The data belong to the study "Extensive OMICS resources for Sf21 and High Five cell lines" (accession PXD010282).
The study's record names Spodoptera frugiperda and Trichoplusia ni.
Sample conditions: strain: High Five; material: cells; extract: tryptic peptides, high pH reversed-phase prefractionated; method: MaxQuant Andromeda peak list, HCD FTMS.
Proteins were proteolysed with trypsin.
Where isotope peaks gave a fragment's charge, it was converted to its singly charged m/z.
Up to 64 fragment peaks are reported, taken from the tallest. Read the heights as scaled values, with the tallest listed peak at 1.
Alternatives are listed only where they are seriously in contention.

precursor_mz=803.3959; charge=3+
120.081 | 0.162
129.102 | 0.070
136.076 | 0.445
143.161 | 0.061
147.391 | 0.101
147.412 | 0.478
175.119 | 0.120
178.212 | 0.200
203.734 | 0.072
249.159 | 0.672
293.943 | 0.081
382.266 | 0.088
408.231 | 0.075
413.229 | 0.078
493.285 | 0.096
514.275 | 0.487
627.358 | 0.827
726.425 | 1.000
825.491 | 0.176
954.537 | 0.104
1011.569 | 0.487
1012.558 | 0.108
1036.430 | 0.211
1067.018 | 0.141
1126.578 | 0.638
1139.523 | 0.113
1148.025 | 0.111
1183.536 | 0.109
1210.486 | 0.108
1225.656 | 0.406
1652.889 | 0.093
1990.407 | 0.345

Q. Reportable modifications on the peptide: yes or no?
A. No, none to report.

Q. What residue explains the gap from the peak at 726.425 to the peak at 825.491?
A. Delta = 99.066; match: valine (V) (residue mass 99.068).

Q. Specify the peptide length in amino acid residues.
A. The peptide is 21 residues long.

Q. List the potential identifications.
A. IYDGDDKTQFVDGEVVLTTHR, probability 0.99

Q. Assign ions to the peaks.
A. y1 = 175.119, y3 = 413.229, y4 = 514.275, y5 = 627.358, y6 = 726.425, y7 = 825.491, y8 = 954.537, y9 = 1011.569, y10 = 1126.578, y11 = 1225.656, b10 = 1183.536, y20-NH3++ = 1139.523, a2 = 249.159, Imm-F = 120.081, Imm-Y = 136.076

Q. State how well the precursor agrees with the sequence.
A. The calculated m/z is 803.3958, so the error is +0.1 ppm.

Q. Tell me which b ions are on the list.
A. b10.

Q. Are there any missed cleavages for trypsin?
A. Total missed: 1 (after K7).